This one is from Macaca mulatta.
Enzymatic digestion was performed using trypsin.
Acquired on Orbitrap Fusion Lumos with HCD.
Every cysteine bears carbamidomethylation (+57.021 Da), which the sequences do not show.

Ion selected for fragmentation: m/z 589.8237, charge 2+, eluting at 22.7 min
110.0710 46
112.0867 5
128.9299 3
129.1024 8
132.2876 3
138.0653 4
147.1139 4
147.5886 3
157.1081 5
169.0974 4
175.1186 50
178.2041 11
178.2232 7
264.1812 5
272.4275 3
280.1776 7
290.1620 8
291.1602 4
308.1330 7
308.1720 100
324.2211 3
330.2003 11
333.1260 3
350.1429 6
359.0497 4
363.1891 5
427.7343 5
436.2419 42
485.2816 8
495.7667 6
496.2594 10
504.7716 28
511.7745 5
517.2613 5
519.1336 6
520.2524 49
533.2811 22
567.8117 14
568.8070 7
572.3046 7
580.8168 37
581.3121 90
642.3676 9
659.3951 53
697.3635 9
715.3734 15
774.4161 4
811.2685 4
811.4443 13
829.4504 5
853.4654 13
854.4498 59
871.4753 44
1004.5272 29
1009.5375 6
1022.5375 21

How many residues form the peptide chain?
It has 10 residues.

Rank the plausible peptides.
LGHPDTLNRR
Estimated probability: 99%
Also possible: none

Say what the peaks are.
immonium H = 110.0710, immonium R-NH3 = 112.0867, y1-H2O = 157.1081, y1 = 175.1186, a3 = 280.1776, b3-H2O = 290.1620, b3 = 308.1720, y5++ = 330.2003, y7++ = 436.2419, int(TLNR) = 485.2816, y8-H2O++ = 495.7667, y8-NH3++ = 496.2594, y8++ = 504.7716, b5 = 520.2524, y9++ = 533.2811, precursor-H2O++ = 580.8168, precursor-NH3++ = 581.3121, y5-NH3 = 642.3676, y5 = 659.3951, int(PDTLNR) = 697.3635, y6 = 774.4161, y7-H2O = 853.4654, y7-NH3 = 854.4498, y7 = 871.4753, b9 = 1004.5272

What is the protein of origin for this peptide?
Protein S100 (S100A9, F7F8G8), residues 26 to 35.